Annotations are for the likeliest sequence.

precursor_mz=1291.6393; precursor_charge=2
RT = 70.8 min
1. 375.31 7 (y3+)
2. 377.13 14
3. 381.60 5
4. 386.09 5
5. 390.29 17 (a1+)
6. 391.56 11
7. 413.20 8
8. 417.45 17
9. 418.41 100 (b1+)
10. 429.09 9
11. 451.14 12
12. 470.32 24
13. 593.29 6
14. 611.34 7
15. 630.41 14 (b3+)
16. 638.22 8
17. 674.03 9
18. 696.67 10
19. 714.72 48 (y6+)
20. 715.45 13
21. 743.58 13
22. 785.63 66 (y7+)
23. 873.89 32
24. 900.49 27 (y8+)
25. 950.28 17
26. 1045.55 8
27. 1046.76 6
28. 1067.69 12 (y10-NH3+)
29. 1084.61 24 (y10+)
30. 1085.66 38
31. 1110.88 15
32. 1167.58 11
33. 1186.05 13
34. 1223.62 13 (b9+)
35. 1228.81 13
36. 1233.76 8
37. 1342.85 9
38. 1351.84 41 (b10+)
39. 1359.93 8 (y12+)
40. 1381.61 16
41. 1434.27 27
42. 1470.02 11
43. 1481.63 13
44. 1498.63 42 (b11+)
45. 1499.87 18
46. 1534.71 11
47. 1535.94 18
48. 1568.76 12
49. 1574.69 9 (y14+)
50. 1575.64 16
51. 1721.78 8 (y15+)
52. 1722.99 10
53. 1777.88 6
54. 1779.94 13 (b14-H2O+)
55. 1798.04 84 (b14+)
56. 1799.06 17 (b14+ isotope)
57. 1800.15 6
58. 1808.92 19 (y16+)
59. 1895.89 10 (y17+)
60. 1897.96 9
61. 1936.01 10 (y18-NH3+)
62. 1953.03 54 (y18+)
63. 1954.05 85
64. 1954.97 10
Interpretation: (+304.21)-LPDGSSFTNQFPSDAPLEEAR
How sure: confident, 99%
Mods: an iTRAQ 8-plex tag on the N-terminus; Calculated mass: 2581.2603 Da; Mass error: +1.4 ppm; Intensity explained: 51%; Bond coverage: 13 of 20; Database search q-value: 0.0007; Precursor neutral mass: 2581.264 Da

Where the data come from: The sample analysed here came from Rattus rattus. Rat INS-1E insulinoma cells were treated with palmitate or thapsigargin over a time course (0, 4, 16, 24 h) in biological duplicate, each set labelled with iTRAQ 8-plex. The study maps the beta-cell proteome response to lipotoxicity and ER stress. The sample: material: INS-1E insulinoma cells; strain: INS-1E. The digestion used trypsin. Precursors were fragmented using CID; instrument: LTQ Orbitrap Velos. MS2 resolution: low (0.5 m/z tolerance).